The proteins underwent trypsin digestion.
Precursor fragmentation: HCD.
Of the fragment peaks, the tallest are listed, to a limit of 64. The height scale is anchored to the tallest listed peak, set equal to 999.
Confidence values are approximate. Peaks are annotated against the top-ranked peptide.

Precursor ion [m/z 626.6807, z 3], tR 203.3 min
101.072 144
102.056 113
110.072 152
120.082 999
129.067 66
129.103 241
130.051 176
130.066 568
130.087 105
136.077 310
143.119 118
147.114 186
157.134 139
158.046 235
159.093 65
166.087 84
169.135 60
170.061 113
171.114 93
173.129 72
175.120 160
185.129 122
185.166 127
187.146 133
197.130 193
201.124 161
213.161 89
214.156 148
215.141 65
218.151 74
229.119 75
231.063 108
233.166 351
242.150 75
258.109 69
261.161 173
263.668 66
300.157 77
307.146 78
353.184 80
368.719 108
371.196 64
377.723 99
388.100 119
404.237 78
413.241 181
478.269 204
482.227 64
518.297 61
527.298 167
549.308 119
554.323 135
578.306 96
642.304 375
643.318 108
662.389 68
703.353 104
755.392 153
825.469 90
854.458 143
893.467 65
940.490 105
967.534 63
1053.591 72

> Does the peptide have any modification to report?
No, nothing to report.

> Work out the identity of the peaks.
y1 +K	147.114
y2 +A	218.151
y4 +PY	478.269
y5 +A	549.308
y6 +L	662.389
y8 +DY	940.490
b4	554.323
b6++ +VT	377.723
b7 +A	825.469
b7++	413.241
b9 +LD	1053.591
b9++	527.298
y1-H2O	129.103
y1-NH3	130.087
y2-NH3	201.124
b6-H2O++	368.719
b7-H2O++	404.237
b9-H2O++	518.297
internal ALD	300.157
immonium H	110.072
immonium F	120.082
immonium Y	136.077

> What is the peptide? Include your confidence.
FRLHVTALDYLAPYAK (90%)